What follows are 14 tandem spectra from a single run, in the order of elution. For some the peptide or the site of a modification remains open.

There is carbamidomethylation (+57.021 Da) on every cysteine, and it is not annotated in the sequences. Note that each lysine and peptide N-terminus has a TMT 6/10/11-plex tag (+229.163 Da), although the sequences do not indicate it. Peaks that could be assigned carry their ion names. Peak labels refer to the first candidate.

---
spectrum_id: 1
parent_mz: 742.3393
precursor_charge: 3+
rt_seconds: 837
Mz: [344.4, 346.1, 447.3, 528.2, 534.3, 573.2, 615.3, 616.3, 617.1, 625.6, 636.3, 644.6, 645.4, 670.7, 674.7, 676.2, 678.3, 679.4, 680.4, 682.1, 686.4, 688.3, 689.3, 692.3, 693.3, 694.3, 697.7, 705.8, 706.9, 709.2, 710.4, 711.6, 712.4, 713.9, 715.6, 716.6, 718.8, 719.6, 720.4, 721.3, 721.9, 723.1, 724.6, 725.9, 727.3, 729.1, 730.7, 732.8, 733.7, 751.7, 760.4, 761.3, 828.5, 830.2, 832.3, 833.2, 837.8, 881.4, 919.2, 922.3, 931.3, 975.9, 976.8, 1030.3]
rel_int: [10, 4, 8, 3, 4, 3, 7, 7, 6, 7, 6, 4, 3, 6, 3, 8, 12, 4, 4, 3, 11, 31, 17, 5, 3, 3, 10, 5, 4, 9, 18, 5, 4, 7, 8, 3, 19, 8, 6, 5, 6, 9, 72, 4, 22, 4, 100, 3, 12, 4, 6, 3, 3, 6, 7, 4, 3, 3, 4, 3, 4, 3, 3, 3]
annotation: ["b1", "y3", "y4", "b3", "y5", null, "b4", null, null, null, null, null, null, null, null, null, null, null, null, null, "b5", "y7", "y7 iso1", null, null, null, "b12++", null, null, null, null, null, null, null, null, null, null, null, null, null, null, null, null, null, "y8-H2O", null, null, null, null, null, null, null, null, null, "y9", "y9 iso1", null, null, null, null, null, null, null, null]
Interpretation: NPSSAGSW(+31.99)NSGSSGPGSTGNR
Match confidence: 85%
Next best: none found

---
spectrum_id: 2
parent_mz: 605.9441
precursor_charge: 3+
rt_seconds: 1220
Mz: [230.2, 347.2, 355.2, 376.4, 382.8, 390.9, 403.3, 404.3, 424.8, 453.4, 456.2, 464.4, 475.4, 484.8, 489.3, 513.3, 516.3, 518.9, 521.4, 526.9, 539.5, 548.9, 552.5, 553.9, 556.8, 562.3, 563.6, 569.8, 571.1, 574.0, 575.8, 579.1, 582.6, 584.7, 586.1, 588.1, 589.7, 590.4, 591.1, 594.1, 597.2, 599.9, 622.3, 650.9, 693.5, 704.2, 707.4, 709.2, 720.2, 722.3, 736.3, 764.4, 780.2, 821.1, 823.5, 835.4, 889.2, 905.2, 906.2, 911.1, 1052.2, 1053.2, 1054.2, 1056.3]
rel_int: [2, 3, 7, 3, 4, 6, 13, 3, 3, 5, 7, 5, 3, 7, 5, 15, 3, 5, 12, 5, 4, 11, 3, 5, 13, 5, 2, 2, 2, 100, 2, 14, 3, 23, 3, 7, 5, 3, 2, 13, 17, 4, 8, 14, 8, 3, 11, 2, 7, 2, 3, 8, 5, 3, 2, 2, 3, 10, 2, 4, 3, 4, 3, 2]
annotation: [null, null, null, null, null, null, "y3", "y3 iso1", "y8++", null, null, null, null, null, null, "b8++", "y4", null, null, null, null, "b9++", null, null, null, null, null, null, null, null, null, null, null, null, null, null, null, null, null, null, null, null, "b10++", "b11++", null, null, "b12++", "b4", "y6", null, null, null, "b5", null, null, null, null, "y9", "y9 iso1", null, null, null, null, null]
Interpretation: M(+31.99)GQMAMGGAM(+15.99)GINNR
Match confidence: 20%
Next best: MGQM(+31.99)AMGGAM(+15.99)GINNR (prob. 15%)
Positional isomers that this scan does not fully resolve.

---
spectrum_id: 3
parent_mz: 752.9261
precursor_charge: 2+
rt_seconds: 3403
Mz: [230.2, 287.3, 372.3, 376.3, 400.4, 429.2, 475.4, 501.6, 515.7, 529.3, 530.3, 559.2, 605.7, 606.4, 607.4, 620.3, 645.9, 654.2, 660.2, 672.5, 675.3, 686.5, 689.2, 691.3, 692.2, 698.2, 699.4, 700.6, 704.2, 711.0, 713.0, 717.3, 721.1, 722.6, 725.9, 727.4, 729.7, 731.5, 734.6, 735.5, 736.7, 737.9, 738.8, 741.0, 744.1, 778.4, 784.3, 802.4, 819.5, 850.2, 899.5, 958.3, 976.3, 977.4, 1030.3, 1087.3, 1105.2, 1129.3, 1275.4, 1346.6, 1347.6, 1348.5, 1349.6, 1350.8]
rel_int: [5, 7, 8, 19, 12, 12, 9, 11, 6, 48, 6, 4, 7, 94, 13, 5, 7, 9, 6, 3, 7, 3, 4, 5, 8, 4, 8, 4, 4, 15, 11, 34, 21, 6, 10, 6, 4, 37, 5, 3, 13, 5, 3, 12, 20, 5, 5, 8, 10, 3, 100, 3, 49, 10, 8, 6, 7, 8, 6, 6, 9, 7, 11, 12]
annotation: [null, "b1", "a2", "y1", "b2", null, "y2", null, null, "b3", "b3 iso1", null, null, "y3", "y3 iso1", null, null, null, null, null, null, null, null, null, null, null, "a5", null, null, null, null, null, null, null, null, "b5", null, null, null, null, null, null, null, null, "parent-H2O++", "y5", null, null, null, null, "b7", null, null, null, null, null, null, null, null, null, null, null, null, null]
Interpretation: GIEPTGN(+0.98)MVK
Match confidence: 99%
Next best: none found

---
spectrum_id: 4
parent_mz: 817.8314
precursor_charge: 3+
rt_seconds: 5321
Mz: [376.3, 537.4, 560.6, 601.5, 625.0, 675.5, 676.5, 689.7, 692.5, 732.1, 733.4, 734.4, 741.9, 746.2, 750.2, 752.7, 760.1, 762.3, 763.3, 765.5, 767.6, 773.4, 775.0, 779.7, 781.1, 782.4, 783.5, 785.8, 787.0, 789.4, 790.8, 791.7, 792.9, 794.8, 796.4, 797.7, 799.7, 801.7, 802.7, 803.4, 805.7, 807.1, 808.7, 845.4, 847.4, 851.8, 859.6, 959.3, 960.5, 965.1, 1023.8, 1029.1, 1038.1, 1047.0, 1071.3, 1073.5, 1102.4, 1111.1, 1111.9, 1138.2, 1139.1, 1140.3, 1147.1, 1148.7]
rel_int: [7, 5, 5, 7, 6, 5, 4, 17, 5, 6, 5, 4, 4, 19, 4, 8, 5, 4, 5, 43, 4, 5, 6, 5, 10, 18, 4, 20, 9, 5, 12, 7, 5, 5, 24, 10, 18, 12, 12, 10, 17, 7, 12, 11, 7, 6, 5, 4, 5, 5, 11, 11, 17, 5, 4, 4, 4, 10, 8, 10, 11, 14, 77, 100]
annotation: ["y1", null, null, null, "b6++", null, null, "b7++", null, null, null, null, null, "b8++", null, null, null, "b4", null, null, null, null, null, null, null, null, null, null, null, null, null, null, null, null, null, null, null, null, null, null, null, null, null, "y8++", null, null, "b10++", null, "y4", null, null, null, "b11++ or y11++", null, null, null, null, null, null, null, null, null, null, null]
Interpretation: FQQEKEELINKK at M+1
Match confidence: 95%
Next best: none found

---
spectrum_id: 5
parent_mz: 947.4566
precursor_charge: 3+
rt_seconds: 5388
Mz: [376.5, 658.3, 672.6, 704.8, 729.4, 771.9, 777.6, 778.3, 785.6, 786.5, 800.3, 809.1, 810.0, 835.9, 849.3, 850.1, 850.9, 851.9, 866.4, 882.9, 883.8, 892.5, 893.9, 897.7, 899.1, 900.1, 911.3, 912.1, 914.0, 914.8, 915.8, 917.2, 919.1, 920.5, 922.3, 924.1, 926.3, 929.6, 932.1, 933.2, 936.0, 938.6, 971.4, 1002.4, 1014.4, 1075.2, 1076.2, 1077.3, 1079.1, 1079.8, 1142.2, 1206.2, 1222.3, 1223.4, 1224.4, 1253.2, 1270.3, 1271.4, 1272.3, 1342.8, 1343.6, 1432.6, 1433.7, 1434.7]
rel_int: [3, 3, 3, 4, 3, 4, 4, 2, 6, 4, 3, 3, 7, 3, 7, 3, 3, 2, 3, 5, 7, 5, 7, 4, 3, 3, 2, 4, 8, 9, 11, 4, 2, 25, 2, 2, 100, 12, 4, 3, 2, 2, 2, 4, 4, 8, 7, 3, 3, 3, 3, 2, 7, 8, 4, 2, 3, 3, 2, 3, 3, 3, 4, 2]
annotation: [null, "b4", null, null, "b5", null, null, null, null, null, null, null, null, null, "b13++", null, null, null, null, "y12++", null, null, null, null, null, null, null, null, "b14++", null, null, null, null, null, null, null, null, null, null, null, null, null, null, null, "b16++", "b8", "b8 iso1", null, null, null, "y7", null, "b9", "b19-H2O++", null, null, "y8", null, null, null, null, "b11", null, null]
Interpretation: ESVLAGCEFPLHQENSEM(+15.99)CK at M+1
Match confidence: 95%
Next best: none found

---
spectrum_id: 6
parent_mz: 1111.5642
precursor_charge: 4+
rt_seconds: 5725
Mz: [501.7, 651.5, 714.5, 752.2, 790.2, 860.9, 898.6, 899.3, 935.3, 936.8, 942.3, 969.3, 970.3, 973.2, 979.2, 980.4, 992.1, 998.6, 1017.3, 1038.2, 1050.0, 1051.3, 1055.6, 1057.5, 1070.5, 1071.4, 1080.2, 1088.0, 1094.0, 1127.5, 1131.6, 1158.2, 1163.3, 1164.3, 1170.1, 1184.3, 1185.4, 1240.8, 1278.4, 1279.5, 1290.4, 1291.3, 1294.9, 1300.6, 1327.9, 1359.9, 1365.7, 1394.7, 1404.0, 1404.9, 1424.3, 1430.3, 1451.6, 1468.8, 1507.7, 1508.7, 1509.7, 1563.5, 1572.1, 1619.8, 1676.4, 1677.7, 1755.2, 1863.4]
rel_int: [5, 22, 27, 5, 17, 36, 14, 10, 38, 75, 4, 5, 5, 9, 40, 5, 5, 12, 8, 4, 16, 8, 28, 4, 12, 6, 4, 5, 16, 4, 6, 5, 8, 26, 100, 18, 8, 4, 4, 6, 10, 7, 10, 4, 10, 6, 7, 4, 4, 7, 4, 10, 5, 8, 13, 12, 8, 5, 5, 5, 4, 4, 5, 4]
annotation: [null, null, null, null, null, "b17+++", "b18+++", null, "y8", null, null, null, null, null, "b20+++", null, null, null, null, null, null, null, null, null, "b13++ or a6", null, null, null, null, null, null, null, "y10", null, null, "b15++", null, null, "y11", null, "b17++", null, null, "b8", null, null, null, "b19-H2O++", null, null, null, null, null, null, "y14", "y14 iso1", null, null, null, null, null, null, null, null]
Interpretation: HGGYKPSDEHKTDLNPDNLQGGDDLDPNYVLSSR at M+2
Match confidence: 45%
Next best: HGGYKPSDEHKTDLNPDNLQGGDDLDPN(+0.98)YVLSSR at M+1 (prob. 40%)
The extra dalton could be deamidation or an isotope peak.

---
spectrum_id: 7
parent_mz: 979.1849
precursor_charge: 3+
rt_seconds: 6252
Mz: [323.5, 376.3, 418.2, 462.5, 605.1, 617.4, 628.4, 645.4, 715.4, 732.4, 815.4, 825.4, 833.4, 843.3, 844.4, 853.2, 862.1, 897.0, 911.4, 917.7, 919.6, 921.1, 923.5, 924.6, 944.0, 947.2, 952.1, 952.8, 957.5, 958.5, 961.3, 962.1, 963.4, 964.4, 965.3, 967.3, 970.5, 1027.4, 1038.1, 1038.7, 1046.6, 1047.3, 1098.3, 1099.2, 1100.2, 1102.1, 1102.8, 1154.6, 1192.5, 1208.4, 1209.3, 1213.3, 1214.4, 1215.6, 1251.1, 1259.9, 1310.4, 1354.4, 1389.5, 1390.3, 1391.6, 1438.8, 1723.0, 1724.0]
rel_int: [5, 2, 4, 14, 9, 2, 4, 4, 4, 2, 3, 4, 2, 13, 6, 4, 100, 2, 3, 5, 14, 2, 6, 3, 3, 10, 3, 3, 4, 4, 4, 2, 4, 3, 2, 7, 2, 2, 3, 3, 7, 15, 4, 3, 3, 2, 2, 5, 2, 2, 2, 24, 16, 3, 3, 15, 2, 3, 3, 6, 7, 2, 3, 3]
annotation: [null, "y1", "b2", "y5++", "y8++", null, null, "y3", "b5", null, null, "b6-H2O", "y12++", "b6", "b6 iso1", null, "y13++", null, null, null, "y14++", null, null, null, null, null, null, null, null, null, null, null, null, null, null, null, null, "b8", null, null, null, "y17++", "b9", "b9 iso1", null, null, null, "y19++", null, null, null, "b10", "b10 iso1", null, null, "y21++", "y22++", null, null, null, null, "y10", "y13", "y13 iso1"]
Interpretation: STPLSQPSAN(+0.98)GVQTEGLDYDRLK
Match confidence: 99%
Next best: none found

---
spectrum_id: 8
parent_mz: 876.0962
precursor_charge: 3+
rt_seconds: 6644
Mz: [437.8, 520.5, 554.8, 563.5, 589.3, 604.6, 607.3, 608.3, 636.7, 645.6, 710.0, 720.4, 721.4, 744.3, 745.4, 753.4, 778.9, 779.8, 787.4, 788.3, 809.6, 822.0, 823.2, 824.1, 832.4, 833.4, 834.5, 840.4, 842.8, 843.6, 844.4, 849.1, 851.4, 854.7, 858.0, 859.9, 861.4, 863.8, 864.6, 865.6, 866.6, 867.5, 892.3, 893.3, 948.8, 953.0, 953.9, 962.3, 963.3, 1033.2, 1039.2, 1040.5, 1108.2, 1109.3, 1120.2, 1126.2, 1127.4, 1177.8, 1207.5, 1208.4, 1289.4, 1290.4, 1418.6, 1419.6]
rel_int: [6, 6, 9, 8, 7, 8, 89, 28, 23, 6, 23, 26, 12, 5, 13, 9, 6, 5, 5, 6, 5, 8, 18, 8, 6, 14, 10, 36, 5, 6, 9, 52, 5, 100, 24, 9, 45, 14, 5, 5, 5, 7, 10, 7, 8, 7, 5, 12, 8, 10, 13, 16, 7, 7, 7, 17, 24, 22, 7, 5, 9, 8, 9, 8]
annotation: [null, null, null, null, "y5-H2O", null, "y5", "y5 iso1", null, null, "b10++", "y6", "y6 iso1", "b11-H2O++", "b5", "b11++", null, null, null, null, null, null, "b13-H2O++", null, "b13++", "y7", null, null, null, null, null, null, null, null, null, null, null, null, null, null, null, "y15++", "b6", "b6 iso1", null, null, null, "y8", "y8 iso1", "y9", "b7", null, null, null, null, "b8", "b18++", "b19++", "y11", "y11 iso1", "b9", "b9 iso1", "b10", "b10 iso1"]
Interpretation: GEVTEM(+15.99)FSYESSAEILPHTPR at M+1
Match confidence: 99%
Next best: none found

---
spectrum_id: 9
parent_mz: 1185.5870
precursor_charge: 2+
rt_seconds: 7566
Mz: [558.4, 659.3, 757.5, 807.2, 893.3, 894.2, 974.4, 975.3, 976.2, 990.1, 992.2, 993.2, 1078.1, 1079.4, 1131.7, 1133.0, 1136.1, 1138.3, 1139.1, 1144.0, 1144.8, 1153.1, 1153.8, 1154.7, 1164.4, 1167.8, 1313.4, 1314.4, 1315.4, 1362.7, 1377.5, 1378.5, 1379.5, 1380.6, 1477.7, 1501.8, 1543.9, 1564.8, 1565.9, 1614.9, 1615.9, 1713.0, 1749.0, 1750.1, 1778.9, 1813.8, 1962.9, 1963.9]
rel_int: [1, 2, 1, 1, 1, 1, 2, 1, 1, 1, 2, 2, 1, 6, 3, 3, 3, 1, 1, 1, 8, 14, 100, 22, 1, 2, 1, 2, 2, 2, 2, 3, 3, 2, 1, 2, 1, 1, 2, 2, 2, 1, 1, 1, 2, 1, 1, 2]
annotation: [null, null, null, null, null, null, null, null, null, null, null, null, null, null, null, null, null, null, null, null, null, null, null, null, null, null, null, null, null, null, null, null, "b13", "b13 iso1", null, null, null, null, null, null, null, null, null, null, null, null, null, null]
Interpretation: ISGATFSVGSGSVYAYGVM(+15.99)DR at M+1
Match confidence: 75%
Next best: none found

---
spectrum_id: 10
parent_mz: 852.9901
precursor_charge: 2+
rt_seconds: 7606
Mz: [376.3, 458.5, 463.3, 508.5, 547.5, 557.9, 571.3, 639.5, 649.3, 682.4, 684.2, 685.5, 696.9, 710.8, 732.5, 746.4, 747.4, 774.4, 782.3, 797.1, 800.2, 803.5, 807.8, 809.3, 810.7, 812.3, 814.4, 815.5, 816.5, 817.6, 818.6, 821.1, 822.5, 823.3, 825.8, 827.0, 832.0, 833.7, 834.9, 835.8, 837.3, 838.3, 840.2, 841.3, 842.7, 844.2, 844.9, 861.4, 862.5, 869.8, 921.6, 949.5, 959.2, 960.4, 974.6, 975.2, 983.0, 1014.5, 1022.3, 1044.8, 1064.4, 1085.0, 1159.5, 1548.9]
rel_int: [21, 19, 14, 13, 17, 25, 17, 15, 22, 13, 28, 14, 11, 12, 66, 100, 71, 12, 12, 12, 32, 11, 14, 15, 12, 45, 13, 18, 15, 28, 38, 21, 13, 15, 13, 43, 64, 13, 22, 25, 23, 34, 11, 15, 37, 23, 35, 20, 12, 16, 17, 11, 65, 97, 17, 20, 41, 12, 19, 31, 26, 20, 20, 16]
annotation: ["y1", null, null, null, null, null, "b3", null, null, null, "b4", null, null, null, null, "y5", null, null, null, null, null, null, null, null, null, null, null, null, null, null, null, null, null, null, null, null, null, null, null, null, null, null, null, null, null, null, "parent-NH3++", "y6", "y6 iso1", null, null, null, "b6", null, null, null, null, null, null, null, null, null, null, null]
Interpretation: NNLLCN(+0.98)GLSLK
Match confidence: 95%
Next best: none found

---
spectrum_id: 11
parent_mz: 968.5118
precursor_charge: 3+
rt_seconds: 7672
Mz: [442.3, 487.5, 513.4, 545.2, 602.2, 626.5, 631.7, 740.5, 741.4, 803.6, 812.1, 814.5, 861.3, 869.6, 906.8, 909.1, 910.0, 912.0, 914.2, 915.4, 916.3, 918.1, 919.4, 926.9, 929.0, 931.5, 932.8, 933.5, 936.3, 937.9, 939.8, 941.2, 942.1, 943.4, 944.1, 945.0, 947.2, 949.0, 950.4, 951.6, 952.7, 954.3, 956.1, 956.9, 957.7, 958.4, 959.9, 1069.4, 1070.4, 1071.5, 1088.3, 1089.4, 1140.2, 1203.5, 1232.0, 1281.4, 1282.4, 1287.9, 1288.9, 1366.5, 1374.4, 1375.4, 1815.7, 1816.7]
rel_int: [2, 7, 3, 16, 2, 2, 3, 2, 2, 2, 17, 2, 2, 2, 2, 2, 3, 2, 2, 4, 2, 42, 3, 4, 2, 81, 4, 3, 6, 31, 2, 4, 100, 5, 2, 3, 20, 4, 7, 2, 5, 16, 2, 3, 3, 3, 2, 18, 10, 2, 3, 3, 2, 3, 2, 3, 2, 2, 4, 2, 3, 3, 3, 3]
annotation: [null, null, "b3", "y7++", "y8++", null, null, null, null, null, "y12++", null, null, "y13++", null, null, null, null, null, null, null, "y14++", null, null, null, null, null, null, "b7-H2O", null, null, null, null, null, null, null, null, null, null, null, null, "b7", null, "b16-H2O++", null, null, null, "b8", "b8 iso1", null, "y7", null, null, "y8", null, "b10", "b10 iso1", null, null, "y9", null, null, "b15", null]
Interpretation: VIAINVDDPDAANYN(+0.98)DINDVKR
Match confidence: 65%
Next best: VIAINVDDPDAANYNDIN(+0.98)DVKR (prob. 30%)
Positional isomers that this scan does not fully resolve.

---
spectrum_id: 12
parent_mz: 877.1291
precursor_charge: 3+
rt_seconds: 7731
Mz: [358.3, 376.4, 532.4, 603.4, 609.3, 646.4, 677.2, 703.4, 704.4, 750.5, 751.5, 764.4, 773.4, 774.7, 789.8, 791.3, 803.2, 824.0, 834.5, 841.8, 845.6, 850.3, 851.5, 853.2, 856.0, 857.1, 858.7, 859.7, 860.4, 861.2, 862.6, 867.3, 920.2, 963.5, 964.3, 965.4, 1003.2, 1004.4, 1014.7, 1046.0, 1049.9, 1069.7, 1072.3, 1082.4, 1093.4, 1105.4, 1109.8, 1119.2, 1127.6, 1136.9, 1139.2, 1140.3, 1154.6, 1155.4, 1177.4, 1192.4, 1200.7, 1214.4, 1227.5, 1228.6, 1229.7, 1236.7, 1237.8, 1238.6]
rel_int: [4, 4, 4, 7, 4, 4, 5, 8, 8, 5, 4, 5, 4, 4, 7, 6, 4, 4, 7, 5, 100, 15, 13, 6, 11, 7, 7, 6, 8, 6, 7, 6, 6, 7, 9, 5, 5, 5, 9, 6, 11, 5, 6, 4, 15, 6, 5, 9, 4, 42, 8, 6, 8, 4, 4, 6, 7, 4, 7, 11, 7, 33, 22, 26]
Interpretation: no confident match

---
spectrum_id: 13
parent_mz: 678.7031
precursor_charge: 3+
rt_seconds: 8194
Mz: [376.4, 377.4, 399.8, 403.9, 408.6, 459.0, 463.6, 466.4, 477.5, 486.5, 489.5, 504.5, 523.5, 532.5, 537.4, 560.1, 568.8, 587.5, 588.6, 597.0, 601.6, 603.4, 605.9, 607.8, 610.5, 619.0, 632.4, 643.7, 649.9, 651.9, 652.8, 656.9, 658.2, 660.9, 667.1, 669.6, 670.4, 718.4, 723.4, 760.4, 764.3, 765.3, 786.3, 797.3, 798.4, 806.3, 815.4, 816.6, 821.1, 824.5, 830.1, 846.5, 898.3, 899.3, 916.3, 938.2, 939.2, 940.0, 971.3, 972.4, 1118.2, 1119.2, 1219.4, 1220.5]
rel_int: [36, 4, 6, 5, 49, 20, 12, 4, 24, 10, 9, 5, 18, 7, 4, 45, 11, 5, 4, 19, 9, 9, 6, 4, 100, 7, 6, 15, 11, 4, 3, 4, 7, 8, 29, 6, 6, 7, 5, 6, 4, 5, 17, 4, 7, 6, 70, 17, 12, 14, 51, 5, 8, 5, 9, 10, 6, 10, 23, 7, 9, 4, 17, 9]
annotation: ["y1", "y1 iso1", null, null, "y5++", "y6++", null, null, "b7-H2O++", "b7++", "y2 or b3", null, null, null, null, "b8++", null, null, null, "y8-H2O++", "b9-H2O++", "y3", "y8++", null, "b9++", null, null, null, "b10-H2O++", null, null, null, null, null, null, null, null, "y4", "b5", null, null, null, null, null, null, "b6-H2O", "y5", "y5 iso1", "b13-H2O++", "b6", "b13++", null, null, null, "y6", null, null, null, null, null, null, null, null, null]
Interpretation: TGTAYTFFTPN(+0.98)NIK
Match confidence: 75%
Next best: TGTAYTFFTPNN(+0.98)IK (prob. 20%)
Positional isomers that this scan does not fully resolve.

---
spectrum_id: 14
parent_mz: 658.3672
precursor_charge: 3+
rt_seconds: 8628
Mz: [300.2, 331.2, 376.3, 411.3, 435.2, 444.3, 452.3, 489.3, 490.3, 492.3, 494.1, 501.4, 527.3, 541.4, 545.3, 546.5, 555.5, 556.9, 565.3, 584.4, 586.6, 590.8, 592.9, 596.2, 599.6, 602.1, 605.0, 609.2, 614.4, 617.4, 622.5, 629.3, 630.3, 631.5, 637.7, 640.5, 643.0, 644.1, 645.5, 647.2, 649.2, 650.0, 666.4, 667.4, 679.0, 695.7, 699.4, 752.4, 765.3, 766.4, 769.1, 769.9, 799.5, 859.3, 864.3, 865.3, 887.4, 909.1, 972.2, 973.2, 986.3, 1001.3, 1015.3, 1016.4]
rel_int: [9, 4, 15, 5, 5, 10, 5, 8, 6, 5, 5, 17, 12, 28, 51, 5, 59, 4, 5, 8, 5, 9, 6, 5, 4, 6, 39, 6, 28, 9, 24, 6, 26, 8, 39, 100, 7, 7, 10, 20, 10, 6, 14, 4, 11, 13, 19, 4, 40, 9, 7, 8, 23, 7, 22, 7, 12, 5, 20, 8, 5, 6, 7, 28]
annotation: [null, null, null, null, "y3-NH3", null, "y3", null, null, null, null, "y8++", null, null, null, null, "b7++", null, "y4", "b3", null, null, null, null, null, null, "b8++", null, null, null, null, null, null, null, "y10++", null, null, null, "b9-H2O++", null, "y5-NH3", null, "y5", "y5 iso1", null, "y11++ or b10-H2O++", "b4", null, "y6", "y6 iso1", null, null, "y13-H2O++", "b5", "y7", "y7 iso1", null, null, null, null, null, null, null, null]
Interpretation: QLLN(+0.98)CLHVVTLYNR
Match confidence: 98%
Next best: none found

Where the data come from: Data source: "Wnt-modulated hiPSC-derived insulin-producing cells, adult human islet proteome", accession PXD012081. The specimen is from Homo sapiens. The sample: run type: fraction series; material: hiPSC-derived pancreatic endocrine cells and adult pancreatic islets (mixed in TMT pool); extract: basic pH reversed-phase peptide fraction. Proteins were cut into peptides with trypsin. Precursors were fragmented using CID; instrument: Orbitrap Fusion. Expect fragment mass errors of up to 0.5 m/z.